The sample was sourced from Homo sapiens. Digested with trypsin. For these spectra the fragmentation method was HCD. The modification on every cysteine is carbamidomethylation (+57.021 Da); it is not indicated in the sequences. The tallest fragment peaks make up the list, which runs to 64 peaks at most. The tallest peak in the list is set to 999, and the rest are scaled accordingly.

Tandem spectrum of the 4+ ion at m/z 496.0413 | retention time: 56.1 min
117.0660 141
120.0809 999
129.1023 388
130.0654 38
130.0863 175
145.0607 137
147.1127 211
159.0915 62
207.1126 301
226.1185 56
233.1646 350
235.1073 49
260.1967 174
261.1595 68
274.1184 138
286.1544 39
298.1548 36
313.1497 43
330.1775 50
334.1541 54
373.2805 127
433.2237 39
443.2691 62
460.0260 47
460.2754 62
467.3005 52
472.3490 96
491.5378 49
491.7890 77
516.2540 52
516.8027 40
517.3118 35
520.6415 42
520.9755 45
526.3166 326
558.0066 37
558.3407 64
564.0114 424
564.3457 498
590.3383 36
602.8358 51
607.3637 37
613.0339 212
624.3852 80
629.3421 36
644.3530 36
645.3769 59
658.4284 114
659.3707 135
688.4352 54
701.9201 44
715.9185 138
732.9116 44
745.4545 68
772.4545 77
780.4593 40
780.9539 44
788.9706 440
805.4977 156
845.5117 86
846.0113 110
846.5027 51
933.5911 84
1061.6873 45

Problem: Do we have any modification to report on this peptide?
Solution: No reportable modification.

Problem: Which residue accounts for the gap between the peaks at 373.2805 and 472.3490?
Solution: The difference is 99.0685, which corresponds to valine (V), residue mass 99.0684.

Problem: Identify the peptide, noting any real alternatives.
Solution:
1) GSFLSNKWKKFWVILK: 99%

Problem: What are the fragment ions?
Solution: {"y1": 147.11, "y2": 260.20, "y3": 373.28, "y4": 472.35, "y5": 658.43, "y6": 805.50, "y7": 933.59, "y7++": 467.30, "y8": 1061.69, "y9++": 624.39, "y10++": 688.44, "y11++": 745.45, "y12++": 788.97, "y12+++": 526.32, "y13++": 845.51, "y13+++": 564.01, "y14+++": 613.03, "y14++++": 460.03, "b2": 145.06, "y1-H2O": 129.10, "y1-NH3": 130.09, "y12-NH3++": 780.46, "b3-H2O": 274.12, "a2": 117.07, "p-H2O++++": 491.54, "p-NH3++++": 491.79, "int SF-CO": 207.11, "int FL-CO": 233.16, "int SF": 235.11, "int FL": 261.16, "int WV": 286.15, "int SNK": 330.18, "int FW": 334.15, "int FWV": 433.22, "int SNKW": 516.25, "F immonium": 120.08, "W immonium": 159.09, "y14++++ M+1": 460.28, "y13+++ M+1": 564.35, "y12-NH3++ M+1": 780.95, "y13++ M+1": 846.01}